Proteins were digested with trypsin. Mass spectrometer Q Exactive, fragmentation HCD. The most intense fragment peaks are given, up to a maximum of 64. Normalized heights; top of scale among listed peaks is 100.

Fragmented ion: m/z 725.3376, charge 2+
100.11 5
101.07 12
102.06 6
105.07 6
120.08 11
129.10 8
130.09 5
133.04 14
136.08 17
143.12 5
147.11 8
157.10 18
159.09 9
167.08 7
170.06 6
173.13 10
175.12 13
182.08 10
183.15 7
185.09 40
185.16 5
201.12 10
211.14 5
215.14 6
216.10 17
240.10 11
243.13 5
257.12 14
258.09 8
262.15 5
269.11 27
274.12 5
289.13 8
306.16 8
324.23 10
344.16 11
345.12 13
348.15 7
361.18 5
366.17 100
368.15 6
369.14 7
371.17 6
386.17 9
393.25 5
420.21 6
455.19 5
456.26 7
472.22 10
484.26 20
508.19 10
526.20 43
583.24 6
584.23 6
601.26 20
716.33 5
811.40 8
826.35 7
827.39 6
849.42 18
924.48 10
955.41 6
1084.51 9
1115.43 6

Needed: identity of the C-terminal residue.
Tyrosine, Y.

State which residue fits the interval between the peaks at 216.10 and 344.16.
The gap equals 128.06 and corresponds to glutamine (Q), which has a residue mass of 128.06.

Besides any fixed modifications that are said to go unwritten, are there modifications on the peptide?
Yes, this peptide has carbamidomethylation on C9.

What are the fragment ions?
182.08 (y1 +Y), 269.11 (y2 +S), 366.17 (y3 +P), 526.20 (y4 +C(+57.02)), 849.42 (y7 +PLL), 216.10 (b2 +SQ), 344.16 (b3 +Q), 472.22 (b4 +Q), 601.26 (b5 +E), 811.40 (b7 +PL), 924.48 (b8 +L), 1084.51 (b9 +C(+57.02)), 348.15 (y3-H2O), 508.19 (y4-H2O), 455.19 (b4-NH3), 583.24 (b5-H2O), 584.23 (b5-NH3), 716.33 (precursor-H2O++), 157.10 (PS-CO internal), 167.08 (PS-H2O internal), 183.15 (PL-CO internal), 185.09 (PS internal), 211.14 (PL internal), 257.12 (QQ internal), 274.12 (LC(+57.02) internal), 324.23 (PLL internal), 345.12 (C(+57.02)PS internal), 368.15 (QQE-H2O internal), 371.17 (LC(+57.02)P internal), 386.17 (QQE internal), 484.26 (PLLC(+57.02) internal), 101.07 (imm Q), 102.06 (imm E), 133.04 (imm C(cam)), 136.08 (imm Y)

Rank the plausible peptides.
  SQQQEPLLC(+57.02)PSY | very strong